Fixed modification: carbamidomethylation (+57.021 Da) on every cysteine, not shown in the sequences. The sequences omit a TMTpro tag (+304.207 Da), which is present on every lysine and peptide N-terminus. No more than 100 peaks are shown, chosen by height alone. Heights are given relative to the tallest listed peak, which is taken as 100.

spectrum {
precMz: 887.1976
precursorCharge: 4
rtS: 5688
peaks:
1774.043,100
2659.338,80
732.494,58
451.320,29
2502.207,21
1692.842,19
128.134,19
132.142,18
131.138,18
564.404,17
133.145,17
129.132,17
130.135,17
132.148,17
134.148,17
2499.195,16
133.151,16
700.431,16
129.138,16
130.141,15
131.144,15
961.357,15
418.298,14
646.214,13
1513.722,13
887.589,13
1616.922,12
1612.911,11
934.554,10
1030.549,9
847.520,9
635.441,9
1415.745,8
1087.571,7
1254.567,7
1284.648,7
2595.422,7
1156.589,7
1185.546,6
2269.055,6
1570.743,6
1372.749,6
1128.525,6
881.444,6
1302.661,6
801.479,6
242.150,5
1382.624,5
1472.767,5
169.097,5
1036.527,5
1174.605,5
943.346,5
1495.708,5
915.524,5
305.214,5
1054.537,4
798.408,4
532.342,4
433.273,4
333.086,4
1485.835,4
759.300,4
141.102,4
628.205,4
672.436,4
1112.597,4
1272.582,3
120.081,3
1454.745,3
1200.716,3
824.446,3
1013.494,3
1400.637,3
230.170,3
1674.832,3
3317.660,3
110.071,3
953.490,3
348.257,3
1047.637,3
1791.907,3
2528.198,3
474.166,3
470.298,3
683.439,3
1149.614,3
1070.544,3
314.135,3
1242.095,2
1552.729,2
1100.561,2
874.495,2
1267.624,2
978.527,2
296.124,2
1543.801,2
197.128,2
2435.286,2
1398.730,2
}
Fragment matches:
732.494	y4
451.320	y1
1692.842	y13
128.134	tag reporter
132.142	tag reporter
131.138	tag reporter
564.404	y2
133.145	tag reporter
129.132	tag reporter
130.135	tag reporter
132.148	tag reporter
134.148	tag reporter
133.151	tag reporter
700.431	b4-H3PO4
129.138	tag reporter
130.141	tag reporter
131.144	tag reporter
646.214	int. PSECGD
1513.722	b11
934.554	y6
1030.549	b7-H3PO4
847.520	y5
635.441	y3
1415.745	b11-H3PO4
1087.571	b8-H3PO4
1254.567	b9-H2O
1185.546	b8
1570.743	b12
1128.525	b7
881.444	b5-H2O
1302.661	b10-H3PO4
801.479	b5-H3PO4
242.150	int. QL
1382.624	b10-H2O
1472.767	b12-H3PO4
169.097	int. PA
1174.605	b9-H3PO4
1495.708	b11-H2O
915.524	b6-H3PO4
305.214	whole tag
798.408	b4
532.342	b2
433.273	b1
333.086	int. CGD
141.102	int. PA-CO
1272.582	b9
1013.494	b6
1400.637	b10
1674.832	y13-H2O
1047.637	y7
1791.907	y14
474.166	int. PSEC
314.135	int. PSE
1552.729	b12-H2O
296.124	int. PSE-H2O
1543.801	b13-H3PO4
197.128	int. VP
Proposed peptide: QVS[Phospho]VTNDGSQLGALVPSECGDLSDPALK
Confidence: very high
PTMs: phosphorylation on S3
Formula: C135[13C]14H248N35[15N]4O55PS
Precursor mass error: -0.1 ppm
Matched intensity: 58%
Observed mass: 3544.761 Da
Order not shown by the fragments: S3-V4, T5-N6, A13-L14, P16-D21

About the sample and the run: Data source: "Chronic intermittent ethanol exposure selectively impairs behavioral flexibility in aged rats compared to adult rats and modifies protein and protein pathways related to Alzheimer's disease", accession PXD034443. The sample material stems from Rattus norvegicus. Sample conditions: material: hippocampus; time: aged (70 weeks old at start); tmt mix: ethanol gavage and water gavage rats; fraction: 14. Cleaved with trypsin. The mass spectrometer used for acquisition was Q Exactive HF.